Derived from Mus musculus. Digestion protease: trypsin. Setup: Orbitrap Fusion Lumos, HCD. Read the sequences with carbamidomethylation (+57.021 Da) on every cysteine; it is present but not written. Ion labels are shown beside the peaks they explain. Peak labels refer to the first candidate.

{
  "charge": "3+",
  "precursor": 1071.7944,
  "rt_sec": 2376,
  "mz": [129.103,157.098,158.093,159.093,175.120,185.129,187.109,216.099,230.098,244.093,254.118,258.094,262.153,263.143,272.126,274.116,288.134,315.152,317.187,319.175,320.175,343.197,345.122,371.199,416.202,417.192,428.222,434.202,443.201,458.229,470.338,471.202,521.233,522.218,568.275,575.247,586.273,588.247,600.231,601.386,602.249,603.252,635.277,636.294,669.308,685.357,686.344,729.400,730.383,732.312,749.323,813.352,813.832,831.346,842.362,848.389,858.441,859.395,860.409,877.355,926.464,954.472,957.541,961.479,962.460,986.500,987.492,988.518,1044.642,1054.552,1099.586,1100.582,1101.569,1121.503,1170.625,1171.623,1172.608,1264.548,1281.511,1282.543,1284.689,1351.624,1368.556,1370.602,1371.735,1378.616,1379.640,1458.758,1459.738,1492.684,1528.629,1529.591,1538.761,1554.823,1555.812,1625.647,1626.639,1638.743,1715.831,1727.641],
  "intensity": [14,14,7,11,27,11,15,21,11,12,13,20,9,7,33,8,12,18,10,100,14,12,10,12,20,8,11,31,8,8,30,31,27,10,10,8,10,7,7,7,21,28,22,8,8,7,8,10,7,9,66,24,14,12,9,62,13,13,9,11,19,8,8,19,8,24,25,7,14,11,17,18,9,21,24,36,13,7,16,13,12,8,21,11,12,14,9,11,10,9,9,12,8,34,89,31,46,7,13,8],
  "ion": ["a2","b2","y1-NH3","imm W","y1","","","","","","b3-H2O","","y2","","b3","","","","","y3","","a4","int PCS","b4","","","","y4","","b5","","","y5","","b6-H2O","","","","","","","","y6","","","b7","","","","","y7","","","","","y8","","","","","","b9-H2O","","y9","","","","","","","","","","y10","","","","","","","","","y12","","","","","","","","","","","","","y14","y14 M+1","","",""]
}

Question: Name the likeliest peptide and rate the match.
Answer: GVDVSQVTWQSQGDTPCSCCIVNNSN[+0.9840]GSR
Match confidence: secure

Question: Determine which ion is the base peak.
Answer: The ion y3 accounts for m/z 319.175: the last 3 residues (GSR), charge 1+.

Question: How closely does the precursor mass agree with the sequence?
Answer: The theoretical value, m/z 1071.7925, yields a relative error of +1.8 ppm.

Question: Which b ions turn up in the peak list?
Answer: b2, b3, b4, b5 and b7.